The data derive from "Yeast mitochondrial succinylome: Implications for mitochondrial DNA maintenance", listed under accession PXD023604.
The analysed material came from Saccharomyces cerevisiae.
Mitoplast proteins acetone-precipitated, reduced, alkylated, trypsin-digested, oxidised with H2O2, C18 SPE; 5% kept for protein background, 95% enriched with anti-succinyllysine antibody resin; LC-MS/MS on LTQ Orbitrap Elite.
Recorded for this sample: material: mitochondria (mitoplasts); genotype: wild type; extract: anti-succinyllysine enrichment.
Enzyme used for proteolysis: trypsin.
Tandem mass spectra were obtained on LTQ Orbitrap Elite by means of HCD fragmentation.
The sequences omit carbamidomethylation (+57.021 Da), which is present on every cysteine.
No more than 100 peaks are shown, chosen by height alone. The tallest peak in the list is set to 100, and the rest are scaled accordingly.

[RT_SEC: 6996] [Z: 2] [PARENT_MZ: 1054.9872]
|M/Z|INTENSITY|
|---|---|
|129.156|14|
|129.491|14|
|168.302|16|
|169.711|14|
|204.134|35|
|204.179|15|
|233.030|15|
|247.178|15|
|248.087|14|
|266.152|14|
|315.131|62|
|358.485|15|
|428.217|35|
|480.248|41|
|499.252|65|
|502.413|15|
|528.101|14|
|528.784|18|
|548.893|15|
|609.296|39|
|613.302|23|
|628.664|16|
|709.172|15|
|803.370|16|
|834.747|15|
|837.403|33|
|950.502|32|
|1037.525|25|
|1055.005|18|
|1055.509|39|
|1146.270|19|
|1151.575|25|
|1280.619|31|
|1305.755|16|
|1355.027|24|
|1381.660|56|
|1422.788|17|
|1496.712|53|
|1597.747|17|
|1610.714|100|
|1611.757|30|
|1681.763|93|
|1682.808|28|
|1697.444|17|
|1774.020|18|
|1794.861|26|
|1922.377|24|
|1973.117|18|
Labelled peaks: 204.134 [y2], 315.131 [b3], 428.217 [b4], 480.248 [y4], 499.252 [b5], 609.296 [y5], 613.302 [b6], 837.403 [y6], 950.502 [y7], 1037.525 [y8], 1151.575 [y9], 1280.619 [y10], 1381.660 [y11], 1496.712 [y12], 1610.714 [y13], 1611.757 [b14-H2O], 1681.763 [y14], 1794.861 [y15]
Candidate peptides: {"ADQLANDTENSLK(+100.02)EFEGK": "likely, 70%", "ADQLANDTENSIK(+100.02)EFEGK": "long shot, 25%"}
Precursor neutral mass: 2107.960 Da